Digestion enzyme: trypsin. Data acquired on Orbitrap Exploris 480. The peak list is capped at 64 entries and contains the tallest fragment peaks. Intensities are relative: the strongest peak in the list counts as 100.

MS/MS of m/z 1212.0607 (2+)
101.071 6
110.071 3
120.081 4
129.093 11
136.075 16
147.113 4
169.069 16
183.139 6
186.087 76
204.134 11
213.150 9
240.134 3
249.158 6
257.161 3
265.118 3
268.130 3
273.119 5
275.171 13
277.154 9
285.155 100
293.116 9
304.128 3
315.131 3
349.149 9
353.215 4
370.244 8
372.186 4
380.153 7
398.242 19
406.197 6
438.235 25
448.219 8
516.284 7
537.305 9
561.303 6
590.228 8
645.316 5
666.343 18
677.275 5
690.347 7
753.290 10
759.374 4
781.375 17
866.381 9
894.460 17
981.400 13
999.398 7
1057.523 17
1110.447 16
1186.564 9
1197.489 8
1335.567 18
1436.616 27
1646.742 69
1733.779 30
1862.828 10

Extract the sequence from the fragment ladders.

The precursor at m/z 1212.0607, charge 2+, has a neutral mass of 2422.107 Da.

y ions in order from the C-terminus, measured from water plus a proton (19.018):
y1 147.113: +128.095 = K
y2 204.134: +57.021 = G
y3 275.171: +71.037 = A
y4 438.235: +163.064 = Y
y5 537.305: +99.070 = V
y6 666.343: +129.038 = E
y7 781.375: +115.032 = D
y8 894.460: +113.085 = L/I
y9 1057.523: +163.063 = Y
y10 1186.564: +129.041 = E
y11 1335.567: +149.003 = C(+45.99)
y12 1436.616: +101.049 = T
y14 1646.742: +210.126 = possibly L/I + P
y15 1733.779: +87.037 = S
y16 1862.828: +129.049 = E
Final y -> MH+: 560.29 = a stretch that the mass alone does not identify

b ions in order from the N-terminus, measured from a proton (1.007):
b2 186.087: +185.080 = possibly A + N, or G + Q
b3 285.155: +99.068 = V
b4 398.242: +113.087 = L/I
b5 561.303: +163.061 = Y
b6 690.347: +129.044 = E

So far the sequence reads <gap 185.080>VLYES<gap 210.126>TC[+45.9877]EYLDEVYAGK, with masses in place of the unread parts. Read L as L or I.

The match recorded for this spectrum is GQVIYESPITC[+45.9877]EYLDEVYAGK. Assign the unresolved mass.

- GQ: calculated 185.080, observed 185.080
- PI: calculated 210.137, observed 210.126
Whole peptide: calculated 2422.107 Da, measured 2422.107.

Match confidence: confident, 99%
Peaks accounted for: 101.071 = Q immonium, 136.075 = Y immonium, 147.113 = y1, 186.087 = b2, 204.134 = y2, 249.158 = int IY-CO, 257.161 = a3, 265.118 = int YE-CO, 268.130 = b3-NH3, 275.171 = y3, 277.154 = int IY, 285.155 = b3, 293.116 = int YE, 370.244 = a4, 398.242 = b4, 406.197 = int IYE, 438.235 = y4, 537.305 = y5, 561.303 = b5, 590.228 = int PITC[+45.9877]E, 666.343 = y6, 690.347 = b6, 753.290 = int PITC[+45.9877]EY, 759.374 = b7-H2O, 781.375 = y7, 894.460 = y8, 1057.523 = y9, 1186.564 = y10, 1335.567 = y11, 1436.616 = y12, 1646.742 = y14, 1733.779 = y15, 1862.828 = y16